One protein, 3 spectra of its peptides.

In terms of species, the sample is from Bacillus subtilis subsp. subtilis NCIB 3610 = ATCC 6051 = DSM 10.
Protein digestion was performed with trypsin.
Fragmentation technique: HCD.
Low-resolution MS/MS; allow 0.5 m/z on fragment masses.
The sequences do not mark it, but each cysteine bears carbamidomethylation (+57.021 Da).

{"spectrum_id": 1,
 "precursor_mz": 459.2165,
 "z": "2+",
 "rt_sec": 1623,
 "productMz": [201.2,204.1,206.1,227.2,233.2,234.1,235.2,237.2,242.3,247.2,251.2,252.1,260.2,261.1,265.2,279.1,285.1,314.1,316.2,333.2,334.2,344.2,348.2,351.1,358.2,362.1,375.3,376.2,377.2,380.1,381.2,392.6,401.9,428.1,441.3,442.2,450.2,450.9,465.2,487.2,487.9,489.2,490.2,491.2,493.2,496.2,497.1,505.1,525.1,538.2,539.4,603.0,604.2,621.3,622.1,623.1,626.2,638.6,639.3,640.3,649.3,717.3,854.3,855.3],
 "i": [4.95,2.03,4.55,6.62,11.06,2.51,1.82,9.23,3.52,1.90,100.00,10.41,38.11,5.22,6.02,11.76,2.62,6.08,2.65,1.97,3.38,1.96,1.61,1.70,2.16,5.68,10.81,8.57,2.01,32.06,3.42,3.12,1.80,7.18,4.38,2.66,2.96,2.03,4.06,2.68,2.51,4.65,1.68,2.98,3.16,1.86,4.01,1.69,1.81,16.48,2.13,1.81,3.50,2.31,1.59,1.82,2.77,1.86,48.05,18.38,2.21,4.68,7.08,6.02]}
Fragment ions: 251.2 [a2], 639.3 [y5], 260.2 [y2], 380.1 [b3], 640.3 [y5 iso1], 538.2 [y4], 279.1 [b2], 375.3 [y3], 362.1 [b3-H2O], 381.2 [b3 iso1], 621.3 [y5-H2O], 358.2 [y3-NH3], 539.4 [y4 iso1]
Assignment: DYTYDIK (high)

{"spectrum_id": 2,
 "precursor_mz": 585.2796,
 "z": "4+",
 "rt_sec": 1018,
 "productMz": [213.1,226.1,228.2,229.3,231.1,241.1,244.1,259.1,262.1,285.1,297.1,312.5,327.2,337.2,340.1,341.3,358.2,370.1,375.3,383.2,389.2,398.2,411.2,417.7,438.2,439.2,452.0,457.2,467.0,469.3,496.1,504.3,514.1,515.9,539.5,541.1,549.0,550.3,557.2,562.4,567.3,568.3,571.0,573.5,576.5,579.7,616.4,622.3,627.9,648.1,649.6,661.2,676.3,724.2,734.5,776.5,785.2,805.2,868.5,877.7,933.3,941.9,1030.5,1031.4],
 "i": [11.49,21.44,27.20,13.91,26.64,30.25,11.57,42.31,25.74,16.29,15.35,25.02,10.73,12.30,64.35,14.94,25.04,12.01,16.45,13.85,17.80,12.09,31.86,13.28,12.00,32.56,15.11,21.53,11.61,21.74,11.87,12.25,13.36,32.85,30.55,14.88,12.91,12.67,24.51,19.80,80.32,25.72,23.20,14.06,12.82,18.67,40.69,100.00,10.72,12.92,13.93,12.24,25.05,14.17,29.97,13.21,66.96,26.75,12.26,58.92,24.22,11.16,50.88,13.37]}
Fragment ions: 567.3 [b5-H2O], 785.2 [y14(2+)], 340.1 [b3-H2O], 877.7 [y16(2+)], 1030.5 [y9], 259.1 [b2], 515.9 [y9(2+)], 439.2 [b4-H2O], 241.1 [b2-H2O], 734.5 [y13(2+)], 805.2 [y7], 231.1 [a2], 568.3 [b5-H2O iso1], 676.3 [y6], 358.2 [b3], 933.3 [y8], 457.2 [b4], 579.7 [y10(2+)], 389.2 [y3], 1031.4 [y9 iso1], 648.1 [y11(2+)], 504.3 [y4], 661.2 [y18(3+)]
Assignment: EEVVQGQTTAHQPQEGDDNKK (high)

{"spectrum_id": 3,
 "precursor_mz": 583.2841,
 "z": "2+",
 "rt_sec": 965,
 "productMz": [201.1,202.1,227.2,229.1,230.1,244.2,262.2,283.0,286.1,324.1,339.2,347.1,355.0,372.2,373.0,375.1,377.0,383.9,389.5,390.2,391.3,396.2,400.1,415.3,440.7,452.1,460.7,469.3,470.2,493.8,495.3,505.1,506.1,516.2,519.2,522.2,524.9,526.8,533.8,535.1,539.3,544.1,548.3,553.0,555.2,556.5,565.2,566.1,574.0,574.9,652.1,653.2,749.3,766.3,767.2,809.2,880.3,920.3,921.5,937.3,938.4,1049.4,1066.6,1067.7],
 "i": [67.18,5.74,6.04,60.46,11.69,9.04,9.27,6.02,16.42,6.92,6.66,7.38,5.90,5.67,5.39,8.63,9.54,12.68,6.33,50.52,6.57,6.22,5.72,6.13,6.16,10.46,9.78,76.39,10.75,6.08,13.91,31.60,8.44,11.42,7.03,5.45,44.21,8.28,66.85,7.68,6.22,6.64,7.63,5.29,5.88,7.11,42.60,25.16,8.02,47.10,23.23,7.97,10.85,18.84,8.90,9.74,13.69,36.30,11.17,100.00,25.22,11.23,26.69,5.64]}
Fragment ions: 937.3 [y8], 469.3 [y8(2+)], 201.1 [a2], 533.8 [y9(2+)], 229.1 [b2], 390.2 [y3], 920.3 [y8-NH3], 505.1 [y4], 1066.6 [y9], 938.4 [y8 iso1], 652.1 [y5], 766.3 [y6], 286.1 [b3], 880.3 [y7], 383.9 [y6(2+)], 1049.4 [y9-NH3], 921.5 [y8-NH3 iso1], 749.3 [y6-NH3], 767.2 [y6 iso1], 506.1 [y4 iso1], 574.0 [prec-H2O(2+)], 653.2 [y5 iso1], 391.3 [y3 iso1], 440.7 [y7(2+)], 400.1 [b4], 1067.7 [y9 iso1]
Assignment: VEGNNFDSRK (high)

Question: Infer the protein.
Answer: Protein translocase subunit SecA (secA, P28366).

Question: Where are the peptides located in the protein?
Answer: DYTYDIK (249-255), VEGNNFDSRK (585-594), EEVVQGQTTAHQPQEGDDNKK (787-807).

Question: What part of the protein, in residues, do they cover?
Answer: Residue count: 38 covered of 841 total (5%).